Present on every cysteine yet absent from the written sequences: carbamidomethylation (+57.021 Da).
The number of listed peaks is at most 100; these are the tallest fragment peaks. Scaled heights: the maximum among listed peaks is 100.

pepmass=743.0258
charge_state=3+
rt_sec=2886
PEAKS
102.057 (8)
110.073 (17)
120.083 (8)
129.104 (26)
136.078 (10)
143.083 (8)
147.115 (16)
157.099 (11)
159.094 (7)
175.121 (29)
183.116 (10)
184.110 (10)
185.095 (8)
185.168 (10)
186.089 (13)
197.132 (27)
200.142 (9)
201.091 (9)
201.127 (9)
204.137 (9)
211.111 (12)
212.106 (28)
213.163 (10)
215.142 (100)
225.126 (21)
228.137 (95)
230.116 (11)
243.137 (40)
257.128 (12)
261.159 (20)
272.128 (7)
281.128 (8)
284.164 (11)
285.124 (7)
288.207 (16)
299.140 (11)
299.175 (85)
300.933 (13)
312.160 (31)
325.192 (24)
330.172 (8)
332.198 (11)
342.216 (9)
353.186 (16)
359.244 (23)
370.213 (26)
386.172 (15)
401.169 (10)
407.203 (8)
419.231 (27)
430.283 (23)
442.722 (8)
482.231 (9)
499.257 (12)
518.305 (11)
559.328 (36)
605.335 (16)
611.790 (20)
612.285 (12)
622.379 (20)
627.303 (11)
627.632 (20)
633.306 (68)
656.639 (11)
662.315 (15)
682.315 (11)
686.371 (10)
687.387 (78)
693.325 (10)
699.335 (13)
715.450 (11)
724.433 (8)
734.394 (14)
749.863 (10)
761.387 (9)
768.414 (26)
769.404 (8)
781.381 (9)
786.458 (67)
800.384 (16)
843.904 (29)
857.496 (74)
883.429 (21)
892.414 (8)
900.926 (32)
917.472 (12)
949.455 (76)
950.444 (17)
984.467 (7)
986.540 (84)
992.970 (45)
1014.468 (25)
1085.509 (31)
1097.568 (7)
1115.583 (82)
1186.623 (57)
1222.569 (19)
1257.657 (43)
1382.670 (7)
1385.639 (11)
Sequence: ELSPNSTLYHAMDYSVSAGGK - 99%
Mods: none; Molecular formula: C96H147N25O34S; Monoisotopic mass: 2226.0263 Da; Intensity explained: 38%; Bond coverage: 18 of 20; Protein: Farnesyl diphosphate synthase (CKN69_12615, A0A7Z8G3A2); Location: 25-45; Order not fixed by the main ion series: E1-L2, D13-Y14
Fragment assignments: 215.142 (a2), 949.455 (y18²⁺), 633.306 (y18³⁺), 992.970 (y19²⁺), 243.137 (b2), 900.926 (y17²⁺), 312.160 (b3-H2O), 1085.509 (y11), 843.904 (y16²⁺), 419.231 (y5), 129.104 (y1-H2O), 1014.468 (y10), 883.429 (y9), 225.126 (b2-H2O), 261.159 (y3), 611.790 (y12²⁺), 1222.569 (y12), 110.073 (imm H), 147.115 (y1), 800.384 (y15²⁺), 605.335 (y7), 662.315 (y19³⁺), 386.172 (int. SPNS), 186.089 (int. AGG), 299.140 (int. SPN), 1385.639 (y13), 332.198 (y4), 518.305 (y6), 136.078 (imm Y), 749.863 (y14²⁺), 693.325 (y13²⁺), 204.137 (y2), 102.057 (a1), 281.128 (int. SPN-H2O), 892.414 (y17-NH3²⁺), 330.172 (b3), 984.467 (y19-NH3²⁺)
Probably co-isolated: LNAAEEAVQEAAIR, 2+, precursor 742.90. Ions: 175.121 (y1), 228.137 (b2), 288.207 (y2), 299.175 (b3), 359.244 (y3), 370.213 (b4), 430.283 (y4), 499.257 (b5), 559.328 (y5), 687.387 (y6), 786.458 (y7), 857.496 (y8), 986.540 (y9), 1115.583 (y10), 1186.623 (y11), 1257.657 (y12)

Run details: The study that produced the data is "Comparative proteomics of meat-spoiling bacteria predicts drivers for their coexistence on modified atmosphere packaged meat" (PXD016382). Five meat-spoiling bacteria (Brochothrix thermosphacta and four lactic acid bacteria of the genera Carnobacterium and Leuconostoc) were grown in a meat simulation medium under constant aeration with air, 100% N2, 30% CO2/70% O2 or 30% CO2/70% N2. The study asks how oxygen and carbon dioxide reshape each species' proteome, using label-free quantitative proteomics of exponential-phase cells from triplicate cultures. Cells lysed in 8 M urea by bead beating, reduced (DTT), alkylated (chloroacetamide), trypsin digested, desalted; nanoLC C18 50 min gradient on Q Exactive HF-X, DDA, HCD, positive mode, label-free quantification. Sample conditions: material: bacterial cells; medium: meat simulation medium; time: exponential growth phase. Protease used: trypsin. The instrument in this experiment was Q Exactive HF-X; ions were fragmented by HCD.